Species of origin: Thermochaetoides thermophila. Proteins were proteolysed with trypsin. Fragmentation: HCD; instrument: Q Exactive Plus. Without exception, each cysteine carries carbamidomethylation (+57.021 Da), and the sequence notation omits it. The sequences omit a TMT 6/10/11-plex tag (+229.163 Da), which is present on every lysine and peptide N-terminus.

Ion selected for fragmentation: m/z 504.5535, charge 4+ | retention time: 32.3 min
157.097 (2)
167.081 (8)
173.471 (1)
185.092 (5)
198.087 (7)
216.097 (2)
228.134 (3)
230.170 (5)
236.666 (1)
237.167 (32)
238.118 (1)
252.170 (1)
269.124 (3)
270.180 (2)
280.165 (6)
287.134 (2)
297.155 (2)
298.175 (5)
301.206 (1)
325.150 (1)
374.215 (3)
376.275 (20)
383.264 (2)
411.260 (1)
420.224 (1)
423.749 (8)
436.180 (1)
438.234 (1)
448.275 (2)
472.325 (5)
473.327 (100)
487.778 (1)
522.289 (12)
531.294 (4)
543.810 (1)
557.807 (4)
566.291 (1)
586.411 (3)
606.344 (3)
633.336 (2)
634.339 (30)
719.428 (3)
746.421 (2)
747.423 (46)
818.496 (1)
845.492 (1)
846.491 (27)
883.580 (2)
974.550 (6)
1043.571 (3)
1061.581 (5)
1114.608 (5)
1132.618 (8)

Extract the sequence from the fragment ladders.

The precursor ion (m/z 504.5535, charge 4+) has a neutral mass of 2014.185 Da.

Reading from the C-terminal end, the y series starts at water plus a proton (19.018):
y1 376.275: +357.257 = K(+229.16)
y2 473.327: +97.052 = P
y3 586.411: +113.084 = L/I
y ion 883.580: +297.169 = an unassigned stretch
Step from the last y ion to MH+: 1131.61 = an unassigned stretch

Here is the b series, read from the N-terminus and starting from a proton (1.007):
b1 301.206: +300.199 = A with the terminal +229.16
b2 448.275: +147.069 = F
b ion 634.339: +186.064 = a gap that fits W, or A + D, or E + G (order open)
b ion 747.423: +113.084 = L/I
b ion 846.491: +99.068 = V
b ion 974.550: +128.059 = Q
b ion 1061.581: +87.031 = S
b ion 1132.618: +71.037 = A

Together the steps give AF(186.064 Da)LVQSA(297.169 Da)LPK, with each open stretch written as its mass. Read L as L or I.

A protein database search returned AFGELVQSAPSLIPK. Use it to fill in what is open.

186.064 = GE (calculated 186.064)
297.169 = PSL (calculated 297.169)
The whole peptide comes to 2014.187 Da, against 2014.185 measured.

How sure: very high, 99%
Assigned peaks: 157.097 is int. PS-CO, 167.081 is int. PS-H2O, 185.092 is int. PS, 198.087 is int. QS-H2O, 216.097 is int. QS, 228.134 is int. VQ, 230.170 is intact tag, 237.167 is y2(2+), 269.124 is int. QSA-H2O, 280.165 is int. PSL-H2O, 287.134 is int. QSA, 298.175 is int. PSL, 301.206 is b1, 376.275 is y1, 411.260 is int. PSLI, 448.275 is b2, 473.327 is y2, 586.411 is y3, 606.344 is a4, 634.339 is b4, 719.428 is a5, 747.423 is b5, 818.496 is a6, 846.491 is b6, 883.580 is y6, 974.550 is b7, 1043.571 is b8-H2O, 1061.581 is b8, 1114.608 is b9-H2O, 1132.618 is b9